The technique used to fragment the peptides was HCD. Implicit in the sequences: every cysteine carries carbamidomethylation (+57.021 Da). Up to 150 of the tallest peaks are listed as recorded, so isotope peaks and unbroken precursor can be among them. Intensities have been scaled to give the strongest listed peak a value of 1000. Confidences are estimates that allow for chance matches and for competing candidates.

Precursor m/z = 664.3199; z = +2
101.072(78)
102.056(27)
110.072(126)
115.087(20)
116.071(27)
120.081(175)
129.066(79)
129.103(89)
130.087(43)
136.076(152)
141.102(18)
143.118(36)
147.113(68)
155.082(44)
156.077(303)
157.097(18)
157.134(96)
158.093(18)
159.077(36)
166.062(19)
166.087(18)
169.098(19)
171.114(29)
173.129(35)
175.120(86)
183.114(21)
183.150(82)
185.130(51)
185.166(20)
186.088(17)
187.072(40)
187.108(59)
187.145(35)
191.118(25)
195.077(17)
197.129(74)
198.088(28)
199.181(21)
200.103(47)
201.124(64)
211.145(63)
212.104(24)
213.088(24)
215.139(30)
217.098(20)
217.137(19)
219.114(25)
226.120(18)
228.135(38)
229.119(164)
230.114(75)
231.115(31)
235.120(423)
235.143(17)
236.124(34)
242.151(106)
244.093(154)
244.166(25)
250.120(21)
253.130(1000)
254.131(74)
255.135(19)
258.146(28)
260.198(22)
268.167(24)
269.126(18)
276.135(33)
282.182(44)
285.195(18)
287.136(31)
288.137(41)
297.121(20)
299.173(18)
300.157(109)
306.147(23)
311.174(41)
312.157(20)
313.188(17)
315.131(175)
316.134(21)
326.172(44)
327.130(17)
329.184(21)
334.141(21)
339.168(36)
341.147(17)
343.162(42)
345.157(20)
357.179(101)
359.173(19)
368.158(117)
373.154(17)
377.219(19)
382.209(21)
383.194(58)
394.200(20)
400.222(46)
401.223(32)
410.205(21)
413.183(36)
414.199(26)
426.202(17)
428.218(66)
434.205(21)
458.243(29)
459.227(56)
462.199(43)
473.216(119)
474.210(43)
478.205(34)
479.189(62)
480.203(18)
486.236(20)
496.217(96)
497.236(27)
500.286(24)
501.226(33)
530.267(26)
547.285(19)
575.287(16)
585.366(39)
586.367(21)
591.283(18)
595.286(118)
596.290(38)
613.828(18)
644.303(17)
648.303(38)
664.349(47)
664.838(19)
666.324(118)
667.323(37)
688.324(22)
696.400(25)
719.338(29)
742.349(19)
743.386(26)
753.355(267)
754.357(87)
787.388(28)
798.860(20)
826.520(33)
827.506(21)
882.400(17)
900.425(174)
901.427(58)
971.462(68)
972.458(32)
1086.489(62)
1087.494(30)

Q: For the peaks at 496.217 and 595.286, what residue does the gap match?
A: Gap 99.069: valine (V), residue mass 99.068.

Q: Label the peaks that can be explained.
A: 156.077 -> y1 +H | 253.130 -> y2 +P | 368.158 -> y3 +D | 496.217 -> y4 +Q | 595.286 -> y5 +V | 666.324 -> y6 +A | 753.355 -> y7 +S | 900.425 -> y8 +F | 971.462 -> y9 +A | 486.236 -> y9^2 | 1086.489 -> y10 +D | 129.066 -> b2 +GA | 242.151 -> b3 +L | 357.179 -> b4 +D | 428.218 -> b5 +A | 575.287 -> b6 +F | 235.120 -> y2-H2O | 478.205 -> y4-H2O | 479.189 -> y4-NH3 | 591.283 -> y11-H2O^2 | 339.168 -> b4-H2O | 410.205 -> b5-H2O | 644.303 -> b7-H2O | 101.072 -> a2 | 329.184 -> a4 | 400.222 -> a5 | 143.118 -> internal AV-CO | 157.134 -> internal AL-CO | 159.077 -> internal SA | 171.114 -> internal AV | 185.130 -> internal AL | 187.072 -> internal DA | 191.118 -> internal AF-CO | 201.124 -> internal LD-CO | 213.088 -> internal DP | 219.114 -> internal AF | 228.135 -> internal VQ | 229.119 -> internal LD | 244.093 -> internal QD | 258.146 -> internal SAV | 288.137 -> internal AFS-H2O | 299.173 -> internal AVQ | 300.157 -> internal ALD | 306.147 -> internal AFS | 334.141 -> internal DAF | 341.147 -> internal QDP | 343.162 -> internal VQD | 414.199 -> internal AVQD | 110.072 -> imm. H | 120.081 -> imm. F | 236.124 -> y2-H2O M+1 | 254.131 -> y2 M+1 | 255.135 -> y2 M+2 | 596.290 -> y5 M+1 | 667.323 -> y6 M+1 | 754.357 -> y7 M+1 | 901.427 -> y8 M+1 | 972.458 -> y9 M+1 | 1087.494 -> y10 M+1

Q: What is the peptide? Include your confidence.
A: GALDAFSAVQDPH [secure, 99%]

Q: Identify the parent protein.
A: Neutrophil cytosol factor 2 (NCF2, P19878), residues 24 to 36.

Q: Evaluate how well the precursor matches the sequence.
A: The m/z calculates to 664.3175, so the error is +3.6 ppm.

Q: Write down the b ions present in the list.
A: b2, b3, b4, b5 and b6.

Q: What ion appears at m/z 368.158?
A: Ion: y3. m/z: 368.158. Corresponds to the last 3 residues (DPH), charge 1+.